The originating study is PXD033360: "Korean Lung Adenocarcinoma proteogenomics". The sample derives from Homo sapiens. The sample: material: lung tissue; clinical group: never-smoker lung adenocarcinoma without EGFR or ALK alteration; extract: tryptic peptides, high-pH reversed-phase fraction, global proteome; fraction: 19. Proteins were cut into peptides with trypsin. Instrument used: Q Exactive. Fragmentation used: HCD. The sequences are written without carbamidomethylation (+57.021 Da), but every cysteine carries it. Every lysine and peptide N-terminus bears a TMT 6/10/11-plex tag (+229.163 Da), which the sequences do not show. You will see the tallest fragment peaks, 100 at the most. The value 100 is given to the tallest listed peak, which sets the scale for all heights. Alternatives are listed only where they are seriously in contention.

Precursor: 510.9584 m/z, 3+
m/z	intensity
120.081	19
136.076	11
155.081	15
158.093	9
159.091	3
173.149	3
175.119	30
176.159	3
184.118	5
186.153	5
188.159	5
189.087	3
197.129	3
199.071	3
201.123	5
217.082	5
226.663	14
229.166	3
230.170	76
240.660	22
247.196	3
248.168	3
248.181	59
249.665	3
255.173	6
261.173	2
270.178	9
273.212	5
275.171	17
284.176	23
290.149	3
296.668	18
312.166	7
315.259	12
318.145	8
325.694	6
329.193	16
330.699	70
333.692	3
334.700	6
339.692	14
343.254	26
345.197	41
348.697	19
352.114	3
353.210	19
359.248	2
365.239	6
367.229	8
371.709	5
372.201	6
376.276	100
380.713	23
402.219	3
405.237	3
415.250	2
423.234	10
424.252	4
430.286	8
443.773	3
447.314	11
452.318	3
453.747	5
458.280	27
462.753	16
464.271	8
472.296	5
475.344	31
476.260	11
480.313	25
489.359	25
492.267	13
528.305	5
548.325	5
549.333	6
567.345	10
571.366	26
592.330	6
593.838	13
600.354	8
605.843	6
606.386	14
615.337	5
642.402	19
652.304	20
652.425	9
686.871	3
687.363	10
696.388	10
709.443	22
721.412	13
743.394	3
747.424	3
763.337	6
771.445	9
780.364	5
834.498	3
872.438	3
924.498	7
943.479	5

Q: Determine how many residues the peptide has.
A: 11 amino acid residues.

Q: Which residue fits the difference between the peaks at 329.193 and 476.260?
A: The observed gap, 147.067, agrees with the residue mass of phenylalanine (F), 147.068.

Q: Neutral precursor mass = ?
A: 1529.853 Da, the result of (m/z minus 1.00728) times 3.

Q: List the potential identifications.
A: DLLAEQRFPGR [99%]

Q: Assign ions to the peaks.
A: 120.081 immonium F, 158.093 y1-NH3, 175.119 y1, 230.170 whole tag, 312.166 y3-NH3, 329.193 y3, 345.197 b1, 372.201 y6-NH3 2+, 380.713 y6 2+, 430.286 a2, 458.280 b2, 476.260 y4, 528.305 b7 2+, 571.366 b3, 593.838 y10 2+, 615.337 y5-NH3, 642.402 b4, 743.394 y6-NH3, 771.445 b5, 872.438 y7-NH3, 943.479 y8-NH3

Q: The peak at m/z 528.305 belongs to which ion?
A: m/z 528.305, ion b7 2+, the first 7 residues (DLLAEQR), charge 2+.

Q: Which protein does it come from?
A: Protein THEM6 (THEM6, Q8WUY1), residues 43 to 53.